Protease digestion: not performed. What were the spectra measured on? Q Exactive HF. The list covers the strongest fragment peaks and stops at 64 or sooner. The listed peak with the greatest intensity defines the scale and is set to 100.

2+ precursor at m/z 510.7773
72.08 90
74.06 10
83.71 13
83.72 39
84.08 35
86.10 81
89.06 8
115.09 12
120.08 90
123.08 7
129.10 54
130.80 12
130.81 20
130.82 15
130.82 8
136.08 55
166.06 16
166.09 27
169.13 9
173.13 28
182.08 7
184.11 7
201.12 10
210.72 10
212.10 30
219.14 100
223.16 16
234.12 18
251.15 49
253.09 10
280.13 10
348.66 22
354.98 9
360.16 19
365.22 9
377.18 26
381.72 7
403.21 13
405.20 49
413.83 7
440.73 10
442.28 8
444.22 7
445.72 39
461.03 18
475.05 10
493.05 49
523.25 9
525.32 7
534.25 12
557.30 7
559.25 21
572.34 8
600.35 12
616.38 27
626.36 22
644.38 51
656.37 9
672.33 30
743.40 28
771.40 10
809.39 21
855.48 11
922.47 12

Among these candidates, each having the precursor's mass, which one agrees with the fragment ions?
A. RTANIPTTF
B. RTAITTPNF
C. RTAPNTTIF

RTAITTPNF, candidate B. Match counts for b and y ions: 2 for A, 6 for B and 2 for C.

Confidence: 95%
Peaks accounted for: 74.06 = imm T | 86.10 = imm L/I | 120.08 = imm F | 166.09 = y1 | 280.13 = y2 | 360.16 = y3-NH3 | 377.18 = y3 | 442.28 = b4 | 525.32 = b5-H2O | 616.38 = a6 | 626.36 = b6-H2O | 644.38 = b6 | 855.48 = b8